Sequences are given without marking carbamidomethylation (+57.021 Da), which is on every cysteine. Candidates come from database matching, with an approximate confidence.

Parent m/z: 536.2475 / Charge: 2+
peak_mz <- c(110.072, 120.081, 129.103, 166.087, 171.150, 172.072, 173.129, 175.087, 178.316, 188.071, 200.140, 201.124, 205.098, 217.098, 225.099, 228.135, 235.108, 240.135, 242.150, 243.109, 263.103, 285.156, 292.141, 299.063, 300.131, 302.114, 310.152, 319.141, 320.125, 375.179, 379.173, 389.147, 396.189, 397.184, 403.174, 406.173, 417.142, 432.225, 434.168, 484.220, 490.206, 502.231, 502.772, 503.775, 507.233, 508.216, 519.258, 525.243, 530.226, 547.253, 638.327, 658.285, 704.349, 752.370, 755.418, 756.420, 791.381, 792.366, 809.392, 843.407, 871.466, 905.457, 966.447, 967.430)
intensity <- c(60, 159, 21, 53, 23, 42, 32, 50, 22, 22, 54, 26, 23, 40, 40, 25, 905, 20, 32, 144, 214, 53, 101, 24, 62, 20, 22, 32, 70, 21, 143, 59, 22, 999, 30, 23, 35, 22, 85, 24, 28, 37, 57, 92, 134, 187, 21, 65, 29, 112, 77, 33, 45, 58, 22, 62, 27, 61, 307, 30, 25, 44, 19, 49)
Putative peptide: DFGNLQPGHS (0.99)
Calculated mass: 1070.4781 Da
Precursor error: +2.2 ppm
Bond coverage: 8 of 9
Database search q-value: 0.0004
From protein: Synaptic vesicle membrane protein VAT-1 homolog (VAT1, Q99536)
Taxon: Homo sapiens
Cleavage: one end was not made by the enzyme
Fragment annotation: 243.109 y2+, 300.131 y3+, 397.184 y4+, 525.243 y5+, 638.327 y6+, 752.370 y7+, 809.392 y8+, 263.103 b2+, 320.125 b3+, 434.168 b4+, 547.253 b5+, 966.447 b9+, 225.099 y2-H2O+, 379.173 y4-H2O+, 507.233 y5-H2O+, 508.216 y5-NH3+, 791.381 y8-H2O+, 792.366 y8-NH3+, 302.114 b3-H2O+, 417.142 b4-NH3+, 530.226 b5-NH3+, 658.285 b6-NH3+, 235.108 a2+, 406.173 a4+, 519.258 a5+, 172.072 internal GN, 200.140 internal NL-CO, 205.098 internal FG, 228.135 internal NL, 242.150 internal LQ, 285.156 internal GNL, 292.141 internal PGH, 319.141 internal FGN, 432.225 internal FGNL, 110.072 immonium H, 120.081 immonium F

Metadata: The material is from Homo sapiens. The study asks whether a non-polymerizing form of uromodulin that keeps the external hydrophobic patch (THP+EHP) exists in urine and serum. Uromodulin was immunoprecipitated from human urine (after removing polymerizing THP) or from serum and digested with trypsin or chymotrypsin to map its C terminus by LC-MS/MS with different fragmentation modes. Experimental condition: method: Orbitrap Fusion Lumos, chymotrypsin digest, EThcD. Protein cleavage by chymotrypsin. For these spectra the fragmentation method was HCD.